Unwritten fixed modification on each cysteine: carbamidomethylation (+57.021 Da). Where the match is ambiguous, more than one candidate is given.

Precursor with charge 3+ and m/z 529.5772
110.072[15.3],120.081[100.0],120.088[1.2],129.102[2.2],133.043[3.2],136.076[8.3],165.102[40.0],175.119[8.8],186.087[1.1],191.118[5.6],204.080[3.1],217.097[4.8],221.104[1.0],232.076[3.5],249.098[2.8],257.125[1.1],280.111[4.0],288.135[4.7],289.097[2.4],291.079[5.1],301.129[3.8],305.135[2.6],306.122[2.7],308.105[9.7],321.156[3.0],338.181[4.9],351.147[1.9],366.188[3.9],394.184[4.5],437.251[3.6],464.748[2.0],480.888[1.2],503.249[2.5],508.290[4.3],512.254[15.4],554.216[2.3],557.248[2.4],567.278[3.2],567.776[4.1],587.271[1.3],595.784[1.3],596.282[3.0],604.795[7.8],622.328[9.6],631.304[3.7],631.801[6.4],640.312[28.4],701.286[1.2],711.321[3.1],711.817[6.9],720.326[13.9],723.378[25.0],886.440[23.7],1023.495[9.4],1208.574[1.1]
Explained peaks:
175.119 → y1
338.181 → y2
437.251 → y3
508.290 → y4
622.328 → y5
723.378 → y6
886.440 → y7
1023.495 → y8
512.254 → y8^2
1208.574 → y10
604.795 → y10^2
640.312 → y11^2
720.326 → y12^2
308.105 → b2
701.286 → b6
351.147 → b6^2
321.156 → y2-17
503.249 → y8-18^2
567.278 → y9-18^2
567.776 → y9-17^2
595.784 → y10-18^2
596.282 → y10-17^2
631.304 → y11-18^2
631.801 → y11-17^2
711.321 → y12-18^2
711.817 → y12-17^2
280.111 → a2
186.087 → internal GQ
204.080 → internal CA-28
232.076 → internal CA
257.125 → internal AGQ
289.097 → internal CAG
301.129 → internal HY
394.184 → internal AGQH
110.072 → imm. H
120.081 → imm. F
133.043 → imm. C(cam)
136.076 → imm. Y
Assignment: FCAGQHYTNAVYR
Assignment confidence: 0.99
Other candidates: none found
Monoisotopic mass: 1585.7096 Da; Precursor error: +0.1 ppm; Explained intensity: 81%; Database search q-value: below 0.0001; Protein: Uncharacterized protein (NEMVEDRAFT_v1g243529, A7S8B2); Protein positions: 310-322; Organism: Nematostella vectensis

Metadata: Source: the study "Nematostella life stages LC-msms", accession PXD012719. Sample: Nematostella vectensis. Digested with trypsin. The instrument was Q Exactive, and the fragmentation method was HCD.